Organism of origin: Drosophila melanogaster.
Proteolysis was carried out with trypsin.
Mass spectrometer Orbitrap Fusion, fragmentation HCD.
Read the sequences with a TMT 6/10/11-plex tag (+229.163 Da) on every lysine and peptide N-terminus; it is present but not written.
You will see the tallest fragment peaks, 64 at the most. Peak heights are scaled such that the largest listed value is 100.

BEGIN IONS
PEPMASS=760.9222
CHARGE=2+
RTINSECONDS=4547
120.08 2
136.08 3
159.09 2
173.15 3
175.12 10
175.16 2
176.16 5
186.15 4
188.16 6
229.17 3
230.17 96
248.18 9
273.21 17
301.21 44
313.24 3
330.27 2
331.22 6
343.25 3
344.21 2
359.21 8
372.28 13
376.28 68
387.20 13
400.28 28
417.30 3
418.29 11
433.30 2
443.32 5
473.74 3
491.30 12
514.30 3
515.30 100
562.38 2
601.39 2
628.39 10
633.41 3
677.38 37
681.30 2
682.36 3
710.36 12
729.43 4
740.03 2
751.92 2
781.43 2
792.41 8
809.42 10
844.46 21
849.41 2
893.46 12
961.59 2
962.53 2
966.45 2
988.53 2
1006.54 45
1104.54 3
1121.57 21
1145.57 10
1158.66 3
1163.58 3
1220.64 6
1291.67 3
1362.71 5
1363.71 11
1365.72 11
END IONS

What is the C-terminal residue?
K, lysine.

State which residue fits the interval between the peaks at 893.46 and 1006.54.
A difference of 113.08 is observed; it matches leucine or isoleucine (L/I), residue mass 113.08.

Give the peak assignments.
- 376.28: y(1) +K
- 491.30: y(2) +D
- 677.38: y(3) +W
- 792.41: y(4) +D
- 893.46: y(5) +T
- 1006.54: y(6) +L
- 1121.57: y(7) +D
- 1220.64: y(8) +V
- 301.21: b(1) +A
- 400.28: b(2) +V
- 515.30: b(3) +D
- 628.39: b(4) +L
- 729.43: b(5) +T
- 844.46: b(6) +D
- 1145.57: b(8) +WD
- 988.53: y(6)-18
- 1104.54: y(7)-17
- 273.21: a(1)
- 372.28: a(2)
- 751.92: p-18(2+)
- 159.09: immonium W
- 230.17: whole tag

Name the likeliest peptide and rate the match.
AVDLTDWDK
Certainty: near certain

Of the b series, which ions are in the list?
b1, b2, b3, b4, b5, b6 and b8.

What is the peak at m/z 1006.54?
The identity of the m/z 1006.54 peak is y(6): the last 6 residues (LTDWDK), charge 1+.

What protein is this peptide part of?
Bent, isoform F (bt, D1YSG0), residues 2208 to 2216; the same sequence is also encoded elsewhere (other genes: 1).

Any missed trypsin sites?
None present.